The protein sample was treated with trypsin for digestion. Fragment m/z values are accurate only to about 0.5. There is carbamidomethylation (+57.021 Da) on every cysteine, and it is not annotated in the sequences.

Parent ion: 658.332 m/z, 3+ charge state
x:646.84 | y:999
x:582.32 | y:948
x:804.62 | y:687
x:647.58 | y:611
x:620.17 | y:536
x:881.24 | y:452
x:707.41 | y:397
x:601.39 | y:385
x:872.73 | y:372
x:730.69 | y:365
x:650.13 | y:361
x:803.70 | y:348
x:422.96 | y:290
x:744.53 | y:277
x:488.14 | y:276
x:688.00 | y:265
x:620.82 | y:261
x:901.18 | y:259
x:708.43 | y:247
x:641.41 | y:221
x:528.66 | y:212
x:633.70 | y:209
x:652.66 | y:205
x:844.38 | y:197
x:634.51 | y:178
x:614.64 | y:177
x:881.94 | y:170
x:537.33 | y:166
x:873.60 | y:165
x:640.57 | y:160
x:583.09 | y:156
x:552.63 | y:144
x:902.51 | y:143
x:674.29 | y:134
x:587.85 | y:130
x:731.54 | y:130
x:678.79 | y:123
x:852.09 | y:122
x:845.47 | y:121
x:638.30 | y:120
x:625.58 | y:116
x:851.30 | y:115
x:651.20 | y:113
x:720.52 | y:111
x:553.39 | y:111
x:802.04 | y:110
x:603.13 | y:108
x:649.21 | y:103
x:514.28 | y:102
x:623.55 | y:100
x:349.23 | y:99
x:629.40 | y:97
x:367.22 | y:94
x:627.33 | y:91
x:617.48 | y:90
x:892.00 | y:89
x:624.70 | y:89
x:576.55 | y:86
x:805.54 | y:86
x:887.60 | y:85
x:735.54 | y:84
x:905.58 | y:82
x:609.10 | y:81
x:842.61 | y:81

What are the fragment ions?
650.13 -> y6; 707.41 -> y7 +G; 844.38 -> y8 +H; 617.48 -> y11++ +ELF; 730.69 -> y13++ +LL; 803.70 -> y14++ +F; 872.73 -> y15++ +H; 582.32 -> y15+++; 620.17 -> y16+++ +N; 367.22 -> b3 +DNH; 514.28 -> b4 +F; 627.33 -> b5 +L; 633.70 -> b10++; 422.96 -> y8++ or b10+++; 651.20 -> y6 isotope; 845.47 -> y8 isotope

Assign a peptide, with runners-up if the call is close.
DNHFLLELFHGPTASFK (99%)

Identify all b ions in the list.
b3, b4, b5 and b10.

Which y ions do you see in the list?
y6, y7, y8, y11, y13, y14, y15 and y16.